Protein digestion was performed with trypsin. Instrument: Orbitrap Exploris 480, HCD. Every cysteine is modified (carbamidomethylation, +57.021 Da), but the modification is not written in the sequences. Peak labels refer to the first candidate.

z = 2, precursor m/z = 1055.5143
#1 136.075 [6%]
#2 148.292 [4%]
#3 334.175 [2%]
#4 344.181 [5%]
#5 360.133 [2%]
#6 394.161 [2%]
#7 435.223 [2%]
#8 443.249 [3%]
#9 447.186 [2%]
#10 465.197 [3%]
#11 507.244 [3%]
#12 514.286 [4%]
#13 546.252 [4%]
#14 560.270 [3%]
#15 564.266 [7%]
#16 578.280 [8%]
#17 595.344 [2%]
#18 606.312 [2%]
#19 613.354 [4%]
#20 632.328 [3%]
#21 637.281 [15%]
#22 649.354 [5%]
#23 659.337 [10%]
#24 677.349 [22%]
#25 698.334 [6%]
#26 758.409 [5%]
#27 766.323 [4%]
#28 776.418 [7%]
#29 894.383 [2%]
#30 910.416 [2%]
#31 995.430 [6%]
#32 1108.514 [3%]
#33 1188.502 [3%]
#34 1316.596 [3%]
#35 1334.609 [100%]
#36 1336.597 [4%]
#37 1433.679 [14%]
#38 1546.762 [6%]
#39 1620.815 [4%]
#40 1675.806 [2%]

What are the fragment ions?
637.281 y5, 766.323 y6, 894.383 y7, 995.430 y8, 1108.514 y9, 1334.609 y11, 1433.679 y12, 1546.762 y13, 1675.806 y14, 334.175 b3, 435.223 b4, 564.266 b5, 677.349 b6, 776.418 b7, 1316.596 y11-H2O, 546.252 b5-H2O, 659.337 b6-H2O, 758.409 b7-H2O, 649.354 a6, 344.181 internal TEL, 394.161 internal YTE, 443.249 internal TELV, 465.197 internal AYTE, 507.244 internal YTEL, 698.334 internal PEITQE, 136.075 immonium Y

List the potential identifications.
VAYTELVPEITQEPDYDK
Match confidence: confident, 99%

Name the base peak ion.
m/z 1334.609 is assigned as y11, that is, the last 11 residues (PEITQEPDYDK), charge 1+.

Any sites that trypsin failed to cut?
No.

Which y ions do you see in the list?
y5, y6, y7, y8, y9, y11, y12, y13 and y14.